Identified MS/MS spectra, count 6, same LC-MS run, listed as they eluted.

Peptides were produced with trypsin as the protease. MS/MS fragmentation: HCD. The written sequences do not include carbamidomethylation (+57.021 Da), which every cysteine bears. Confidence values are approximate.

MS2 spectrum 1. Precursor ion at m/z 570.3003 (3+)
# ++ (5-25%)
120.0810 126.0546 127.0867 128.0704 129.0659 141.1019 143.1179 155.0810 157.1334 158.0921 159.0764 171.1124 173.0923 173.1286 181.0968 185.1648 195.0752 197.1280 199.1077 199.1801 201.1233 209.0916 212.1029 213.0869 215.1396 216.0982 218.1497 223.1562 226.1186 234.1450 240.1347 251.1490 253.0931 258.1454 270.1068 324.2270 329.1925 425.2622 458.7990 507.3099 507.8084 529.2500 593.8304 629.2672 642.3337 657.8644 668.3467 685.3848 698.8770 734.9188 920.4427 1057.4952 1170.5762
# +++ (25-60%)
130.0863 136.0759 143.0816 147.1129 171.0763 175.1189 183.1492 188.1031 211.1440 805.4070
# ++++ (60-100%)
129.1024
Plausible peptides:
1) NTPILLHDHNEHLR, 99%
Calculated monoisotopic mass: 1707.8805 Da
Bonds covered: 9 of 13
Observed mass: 1707.879 Da
Order not shown by the fragments: N1-T2, H7-D8, N10-E11, H12-L13
Fragment matches:
m/z 158.0921: y1-17
m/z 175.1189: y1
m/z 188.1031: a2
m/z 216.0982: b2
m/z 324.2270: internal-PIL
m/z 425.2622: y3
m/z 529.2500: y8(2+)
m/z 642.3337: y10(2+)
m/z 668.3467: y5
m/z 698.8770: y11(2+)
m/z 805.4070: y6
m/z 1057.4952: y8
m/z 1170.5762: y9

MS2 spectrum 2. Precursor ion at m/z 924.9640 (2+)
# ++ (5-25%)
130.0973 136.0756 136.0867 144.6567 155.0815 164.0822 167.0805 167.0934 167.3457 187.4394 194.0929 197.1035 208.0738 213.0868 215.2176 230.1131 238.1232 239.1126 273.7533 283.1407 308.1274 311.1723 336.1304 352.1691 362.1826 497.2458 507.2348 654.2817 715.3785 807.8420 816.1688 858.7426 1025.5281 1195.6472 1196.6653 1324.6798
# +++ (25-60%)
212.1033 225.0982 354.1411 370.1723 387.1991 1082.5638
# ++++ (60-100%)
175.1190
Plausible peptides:
1) ATQSHELGPNVQSLPDR, 90%
Calculated monoisotopic mass: 1847.9126 Da
Bonds covered: 7 of 16
Observed mass: 1847.913 Da
Order not shown by the fragments: A1-H5, P9-V11, Q12-L14, P15-D16
Fragment matches:
m/z 155.0815: b2-18
m/z 175.1190: y1
m/z 197.1035: internal-SH-28
m/z 212.1033: internal-PN
m/z 213.0868: internal-PD
m/z 225.0982: internal-SH
m/z 230.1131: internal-TQ
m/z 283.1407: b3-18
m/z 311.1723: internal-PNV
m/z 336.1304: internal-SHE-18
m/z 354.1411: internal-SHE
m/z 370.1723: b4-18
m/z 387.1991: y3
m/z 507.2348: b5-18
m/z 654.2817: b6
m/z 715.3785: y6
m/z 1025.5281: y9
m/z 1082.5638: y10
m/z 1195.6472: y11
m/z 1324.6798: y12

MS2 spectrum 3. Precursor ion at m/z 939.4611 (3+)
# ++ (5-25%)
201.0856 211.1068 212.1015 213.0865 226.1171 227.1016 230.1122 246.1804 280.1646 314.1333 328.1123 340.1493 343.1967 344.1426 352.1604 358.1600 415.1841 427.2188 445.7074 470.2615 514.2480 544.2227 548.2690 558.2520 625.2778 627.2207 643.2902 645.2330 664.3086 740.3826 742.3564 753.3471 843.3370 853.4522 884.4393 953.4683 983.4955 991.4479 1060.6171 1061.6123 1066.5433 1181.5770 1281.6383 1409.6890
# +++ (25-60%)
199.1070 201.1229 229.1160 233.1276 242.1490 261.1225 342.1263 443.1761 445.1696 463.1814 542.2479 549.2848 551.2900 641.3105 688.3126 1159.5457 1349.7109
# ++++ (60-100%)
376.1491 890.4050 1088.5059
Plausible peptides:
1) IQTPTDEVVVPYDSLAPTPEDSSEVK, 90%
Calculated monoisotopic mass: 2815.3651 Da
Bonds covered: 11 of 25
Observed mass: 2815.361 Da
Order not shown by the fragments: I1-Q2, P4-V8, V10-L15, P19-E20, S22-E24, V25-K26
Fragment matches:
m/z 242.1490: b2
m/z 246.1804: y2
m/z 314.1333: internal-PTD
m/z 342.1263: internal-PED
m/z 343.1967: b3
m/z 344.1426: internal-DEV
m/z 376.1491: internal-PYD
m/z 415.1841: internal-TPTD
m/z 443.1761: internal-PTDE
m/z 445.7074: y8(2+)
m/z 463.1814: internal-PYDS
m/z 549.2848: y5
m/z 641.3105: internal-PTDEVV
m/z 645.2330: internal-PEDSSE
m/z 664.3086: y6
m/z 884.4393: b8
m/z 890.4050: y8
m/z 983.4955: b9
m/z 991.4479: y9
m/z 1088.5059: y10
m/z 1159.5457: y11

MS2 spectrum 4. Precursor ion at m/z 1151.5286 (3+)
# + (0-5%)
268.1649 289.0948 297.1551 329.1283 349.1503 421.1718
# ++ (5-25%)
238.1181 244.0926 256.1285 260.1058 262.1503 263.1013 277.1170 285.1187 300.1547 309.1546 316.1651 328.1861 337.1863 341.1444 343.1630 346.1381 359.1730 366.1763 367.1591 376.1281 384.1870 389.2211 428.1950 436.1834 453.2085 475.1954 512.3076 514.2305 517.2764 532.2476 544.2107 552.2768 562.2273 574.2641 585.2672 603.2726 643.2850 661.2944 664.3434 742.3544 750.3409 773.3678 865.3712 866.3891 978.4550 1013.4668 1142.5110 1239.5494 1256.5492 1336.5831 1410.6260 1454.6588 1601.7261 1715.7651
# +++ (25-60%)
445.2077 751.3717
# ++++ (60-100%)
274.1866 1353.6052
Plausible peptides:
1) SVSQCVVPAFESAFDLNFTPNEFDSFQDVR, 99%
Calculated monoisotopic mass: 3451.5667 Da
Bonds covered: 15 of 29
Observed mass: 3451.564 Da
Order not shown by the fragments: S1-C5, V7-L16, V29-R30
Fragment matches:
m/z 244.0926: internal-NE
m/z 256.1285: b3-18
m/z 260.1058: internal-CV
m/z 263.1013: internal-FD
m/z 268.1649: internal-VPA
m/z 274.1866: y2
m/z 277.1170: internal-FE
m/z 289.0948: internal-QC
m/z 316.1651: internal-PAF
m/z 341.1444: internal-PNE
m/z 343.1630: internal-DLN
m/z 359.1730: internal-CVV
m/z 376.1281: internal-SQC
m/z 384.1870: b4-18
m/z 389.2211: y3
m/z 421.1718: internal-SAFD
m/z 445.2077: internal-PAFE
m/z 475.1954: internal-VSQC
m/z 517.2764: y4
m/z 544.2107: b5-18
m/z 562.2273: b5
m/z 603.2726: internal-PAFESA
m/z 643.2850: b6-18
m/z 661.2944: b6
m/z 664.3434: y5
m/z 742.3544: b7-18
m/z 751.3717: y6
m/z 866.3891: y7
m/z 1013.4668: y8
m/z 1142.5110: y9
m/z 1256.5492: y10
m/z 1336.5831: y11-17
m/z 1353.6052: y11
m/z 1454.6588: y12
m/z 1601.7261: y13
m/z 1715.7651: y14

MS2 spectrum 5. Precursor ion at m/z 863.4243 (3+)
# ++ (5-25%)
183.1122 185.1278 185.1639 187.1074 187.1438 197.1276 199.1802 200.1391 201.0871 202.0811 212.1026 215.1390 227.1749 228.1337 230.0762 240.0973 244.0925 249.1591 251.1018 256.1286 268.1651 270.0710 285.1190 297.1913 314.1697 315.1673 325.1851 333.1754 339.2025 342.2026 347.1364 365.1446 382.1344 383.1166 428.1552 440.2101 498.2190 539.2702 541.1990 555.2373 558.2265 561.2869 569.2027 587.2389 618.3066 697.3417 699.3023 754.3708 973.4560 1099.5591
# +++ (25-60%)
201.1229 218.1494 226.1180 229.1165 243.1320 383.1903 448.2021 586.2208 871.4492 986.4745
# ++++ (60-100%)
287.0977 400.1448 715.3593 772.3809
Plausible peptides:
1) [Acetyl]-AGNDWLNSYLEAILDVGPGLDDAK, 99%
Calculated monoisotopic mass: 2587.2442 Da
Bonds covered: 14 of 23
Observed mass: 2587.251 Da
Order not shown by the fragments: A1-N3, N7-I13, A23-K24
Fragment matches:
m/z 185.1278: internal-AI
m/z 199.1802: internal-IL-28
m/z 200.1391: y2-18
m/z 201.0871: internal-EA
m/z 201.1229: y2-17
m/z 202.0811: internal-NS
m/z 212.1026: internal-GPG
m/z 215.1390: internal-LE-28
m/z 218.1494: y2
m/z 227.1749: internal-IL
m/z 228.1337: internal-LN
m/z 229.1165: internal-LD
m/z 230.0762: internal-ND
m/z 243.1320: internal-LE
m/z 251.1018: internal-SY
m/z 268.1651: internal-PGL
m/z 285.1190: b3
m/z 287.0977: internal-GND
m/z 314.1697: internal-LEA
m/z 315.1673: y3-18
m/z 325.1851: internal-GPGL
m/z 333.1754: y3
m/z 342.2026: internal-ILD
m/z 347.1364: internal-NSY-18
m/z 365.1446: internal-NSY
m/z 382.1344: b4-18
m/z 383.1166: b4-17
m/z 383.1903: internal-PGLD
m/z 400.1448: b4
m/z 448.2021: y4
m/z 498.2190: internal-PGLDD
m/z 558.2265: a5
m/z 561.2869: y5
m/z 569.2027: b5-17
m/z 586.2208: b5
m/z 618.3066: y6
m/z 699.3023: b6
m/z 715.3593: y7
m/z 754.3708: y8-18
m/z 772.3809: y8
m/z 871.4492: y9
m/z 986.4745: y10
m/z 1099.5591: y11

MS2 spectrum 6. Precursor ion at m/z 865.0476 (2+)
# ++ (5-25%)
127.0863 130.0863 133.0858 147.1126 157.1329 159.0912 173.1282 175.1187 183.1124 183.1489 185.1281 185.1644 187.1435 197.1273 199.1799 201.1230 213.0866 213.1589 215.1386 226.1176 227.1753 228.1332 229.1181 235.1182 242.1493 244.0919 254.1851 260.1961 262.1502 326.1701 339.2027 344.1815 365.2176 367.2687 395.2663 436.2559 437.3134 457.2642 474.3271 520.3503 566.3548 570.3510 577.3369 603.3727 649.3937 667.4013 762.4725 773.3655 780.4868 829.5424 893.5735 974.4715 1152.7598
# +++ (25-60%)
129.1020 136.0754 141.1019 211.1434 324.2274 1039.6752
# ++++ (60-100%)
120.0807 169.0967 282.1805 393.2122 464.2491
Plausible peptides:
1) [Gln->pyro-Glu]-QALPALIPLLLETLLK, 99%
Calculated monoisotopic mass: 1728.0801 Da
Bonds covered: 9 of 15
Observed mass: 1728.081 Da
Order not shown by the fragments: Q1-P4, P8-L9, T13-L14
Fragment matches:
m/z 129.1020: y1-18
m/z 130.0863: y1-17
m/z 147.1126: y1
m/z 260.1961: y2
m/z 282.1805: internal-ALP
m/z 324.2274: internal-LIP
m/z 326.1701: internal-LET-18
m/z 344.1815: internal-LET
m/z 365.2176: a4
m/z 393.2122: b4
m/z 395.2663: internal-LPAL
m/z 436.2559: a5
m/z 437.3134: internal-LIPL
m/z 457.2642: internal-LLET
m/z 464.2491: b5
m/z 474.3271: y4
m/z 566.3548: internal-PLLLE
m/z 577.3369: b6
m/z 603.3727: y5
m/z 667.4013: internal-PLLLET
m/z 829.5424: y7
m/z 1039.6752: y9
m/z 1152.7598: y10